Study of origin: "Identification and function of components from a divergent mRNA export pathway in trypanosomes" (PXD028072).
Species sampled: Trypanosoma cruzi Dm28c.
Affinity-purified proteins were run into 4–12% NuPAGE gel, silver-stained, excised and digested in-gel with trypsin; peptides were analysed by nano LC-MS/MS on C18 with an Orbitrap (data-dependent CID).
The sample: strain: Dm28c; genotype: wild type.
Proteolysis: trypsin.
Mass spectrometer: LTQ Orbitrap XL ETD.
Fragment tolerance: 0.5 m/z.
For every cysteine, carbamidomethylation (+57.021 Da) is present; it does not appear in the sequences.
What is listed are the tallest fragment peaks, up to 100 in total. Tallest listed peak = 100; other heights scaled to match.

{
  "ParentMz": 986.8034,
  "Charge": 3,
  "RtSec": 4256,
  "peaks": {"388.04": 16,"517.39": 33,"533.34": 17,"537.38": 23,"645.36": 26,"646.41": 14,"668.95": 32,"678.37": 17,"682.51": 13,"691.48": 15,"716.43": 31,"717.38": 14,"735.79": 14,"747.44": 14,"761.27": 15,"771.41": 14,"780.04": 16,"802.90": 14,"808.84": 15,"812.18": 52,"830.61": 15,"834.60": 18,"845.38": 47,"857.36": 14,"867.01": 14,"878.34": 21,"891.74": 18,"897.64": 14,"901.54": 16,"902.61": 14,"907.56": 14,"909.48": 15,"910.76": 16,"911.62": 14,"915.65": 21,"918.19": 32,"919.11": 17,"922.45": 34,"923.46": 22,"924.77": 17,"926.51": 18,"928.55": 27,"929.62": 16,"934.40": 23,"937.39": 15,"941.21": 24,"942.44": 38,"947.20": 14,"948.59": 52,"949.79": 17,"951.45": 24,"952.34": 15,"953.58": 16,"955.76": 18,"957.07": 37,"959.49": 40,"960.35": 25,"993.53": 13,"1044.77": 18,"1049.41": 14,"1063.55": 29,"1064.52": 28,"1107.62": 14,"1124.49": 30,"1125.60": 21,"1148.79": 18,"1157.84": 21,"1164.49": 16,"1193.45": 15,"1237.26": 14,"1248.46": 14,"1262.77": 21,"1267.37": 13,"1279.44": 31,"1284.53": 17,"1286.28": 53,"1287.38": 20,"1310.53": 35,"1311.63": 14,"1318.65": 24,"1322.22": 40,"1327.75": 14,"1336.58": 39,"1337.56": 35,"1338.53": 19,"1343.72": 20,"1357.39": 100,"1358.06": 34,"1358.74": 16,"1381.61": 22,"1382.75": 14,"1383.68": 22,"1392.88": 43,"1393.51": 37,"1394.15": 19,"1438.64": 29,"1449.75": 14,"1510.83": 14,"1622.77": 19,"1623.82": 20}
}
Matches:
- FPGTNTFLVFGEAQLGDTAM[Oxidation]EAQEAAAR: almost certain, 99%
Modified residues: oxidation on M20 | Molecular formula: C129H196N34O44S | Calculated mass: 2957.3865 Da | Mass error: +0.6 ppm | Matched intensity: 46% | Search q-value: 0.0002 | Protein match: Nascent polypeptide associated complex subunit (TCDM_05688, V5BDN6) | Species: Trypanosoma cruzi | Order not fixed by the main ion series: F1-P2, G3-L8, V9-F10, G11-E12, A19-M20, Q23-E24
Assignments:
m/z 388.04: y4
m/z 645.36: y6 +QE
m/z 716.43: y7 +A
m/z 845.38: y8 +E
m/z 1063.55: y10 +AM[Oxidation]
m/z 1164.49: y11 +T
m/z 1279.44: y12 +D
m/z 1336.58: y13 +G
m/z 668.95: y13++
m/z 1449.75: y14 +L
m/z 918.19: y18++
m/z 1358.06: y26++
m/z 878.34: b8
m/z 1124.49: b10 +VF
m/z 1310.53: b12 +GE
m/z 1381.61: b13 +A
m/z 1622.77: b15 +QL
m/z 812.18: b15++
m/z 948.59: b18++ +GDT
m/z 1157.84: b22++
m/z 1286.28: b24++ +QE
m/z 1357.39: b26++ +AA
m/z 1392.88: b27++ +A
m/z 747.44: b7-H2O
m/z 959.49: b9-H2O
m/z 1107.62: b10-NH3
m/z 517.39: y5 or b5
m/z 646.41: y6 M+1
m/z 717.38: y7 M+1
m/z 960.35: b9-H2O M+1
m/z 1125.60: b10 M+1
m/z 1311.63: b12 M+1
m/z 1337.56: y13 M+1
m/z 1382.75: b13 M+1
m/z 1623.82: b15 M+1